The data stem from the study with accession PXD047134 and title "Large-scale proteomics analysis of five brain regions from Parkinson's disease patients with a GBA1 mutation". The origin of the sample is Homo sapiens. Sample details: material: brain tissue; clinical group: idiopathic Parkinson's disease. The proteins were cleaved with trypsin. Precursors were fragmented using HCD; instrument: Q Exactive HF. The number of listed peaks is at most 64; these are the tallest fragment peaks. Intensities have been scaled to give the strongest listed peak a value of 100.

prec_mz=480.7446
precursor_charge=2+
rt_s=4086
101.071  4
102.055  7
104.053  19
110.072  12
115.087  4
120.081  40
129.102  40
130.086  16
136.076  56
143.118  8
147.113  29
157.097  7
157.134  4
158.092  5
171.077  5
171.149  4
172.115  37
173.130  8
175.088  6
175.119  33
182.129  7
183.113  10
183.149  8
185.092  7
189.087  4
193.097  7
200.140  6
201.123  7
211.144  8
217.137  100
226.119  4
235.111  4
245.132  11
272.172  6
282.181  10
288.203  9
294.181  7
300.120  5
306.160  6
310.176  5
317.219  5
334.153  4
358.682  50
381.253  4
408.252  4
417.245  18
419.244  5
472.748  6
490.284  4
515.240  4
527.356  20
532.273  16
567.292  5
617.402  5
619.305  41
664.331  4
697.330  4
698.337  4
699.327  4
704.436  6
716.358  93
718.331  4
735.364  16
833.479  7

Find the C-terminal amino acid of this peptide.
Arginine (R)

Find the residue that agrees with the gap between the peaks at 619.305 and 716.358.
That is a gap of 97.053, so it matches proline (P) (residue mass 97.053).

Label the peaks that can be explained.
immonium E (102.06), immonium M (104.05), internal PS-CO (157.10), y(1)-NH3 (158.09), y(1) (175.12), internal IP-CO (183.15), internal PS (185.09), internal IP (211.14), a(2) (217.14), b(2) (245.13), internal PSD (300.12), y(6)++ (358.68), y(3) (417.25), y(4) (532.27), y(5) (619.31), y(6)-NH3 (699.33), y(6) (716.36)

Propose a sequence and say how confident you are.
MIPSDLER (near certain, 99%)